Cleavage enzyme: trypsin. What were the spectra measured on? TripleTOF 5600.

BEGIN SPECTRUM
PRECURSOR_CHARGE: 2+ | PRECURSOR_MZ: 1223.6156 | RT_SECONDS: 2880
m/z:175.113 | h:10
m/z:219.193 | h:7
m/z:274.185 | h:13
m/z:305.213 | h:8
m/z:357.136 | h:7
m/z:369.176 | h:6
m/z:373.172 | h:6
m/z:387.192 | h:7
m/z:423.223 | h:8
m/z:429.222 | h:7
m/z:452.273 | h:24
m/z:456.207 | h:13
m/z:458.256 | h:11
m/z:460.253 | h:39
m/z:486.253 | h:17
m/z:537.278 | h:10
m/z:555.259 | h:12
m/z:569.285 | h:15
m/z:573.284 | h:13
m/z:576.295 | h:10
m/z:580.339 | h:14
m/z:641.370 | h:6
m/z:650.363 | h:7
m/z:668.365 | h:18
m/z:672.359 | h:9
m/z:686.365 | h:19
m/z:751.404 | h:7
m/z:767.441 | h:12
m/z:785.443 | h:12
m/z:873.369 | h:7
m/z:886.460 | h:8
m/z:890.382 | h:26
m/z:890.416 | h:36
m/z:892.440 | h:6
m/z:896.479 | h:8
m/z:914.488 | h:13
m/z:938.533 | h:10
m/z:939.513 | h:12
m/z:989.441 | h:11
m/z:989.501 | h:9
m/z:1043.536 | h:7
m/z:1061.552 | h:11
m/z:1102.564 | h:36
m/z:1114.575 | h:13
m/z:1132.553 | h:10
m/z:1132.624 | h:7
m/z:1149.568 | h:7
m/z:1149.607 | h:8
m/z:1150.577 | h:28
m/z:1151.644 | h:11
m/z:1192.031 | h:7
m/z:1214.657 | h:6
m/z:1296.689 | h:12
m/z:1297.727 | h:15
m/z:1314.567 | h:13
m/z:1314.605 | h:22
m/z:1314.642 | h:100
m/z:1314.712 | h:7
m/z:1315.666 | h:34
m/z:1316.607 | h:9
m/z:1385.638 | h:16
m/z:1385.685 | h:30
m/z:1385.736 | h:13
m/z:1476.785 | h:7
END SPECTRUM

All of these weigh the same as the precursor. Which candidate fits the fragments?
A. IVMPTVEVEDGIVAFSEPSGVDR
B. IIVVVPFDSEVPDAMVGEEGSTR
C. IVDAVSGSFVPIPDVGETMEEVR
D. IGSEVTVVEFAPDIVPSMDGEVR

Answer D: IGSEVTVVEFAPDIVPSMDGEVR. Matched b and y fragment ions: 1 for A, 0 for B, 1 for C and 12 for D.

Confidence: 99%
Explained peaks:
y12: 1314.64
y4: 460.25
y10: 1102.56
y8: 890.42
y13: 1385.69
b7: 686.37
b7-H2O: 668.37
b5: 486.25
b6-H2O: 569.29
y2: 274.19
b11-H2O: 1114.58
b9: 914.49
b8: 785.44
b8-H2O: 767.44
b10: 1061.55
b9-H2O: 896.48
b4: 387.19
y8-NH3: 873.37
b10-H2O: 1043.54
GSEV internal: 373.17
b4-H2O: 369.18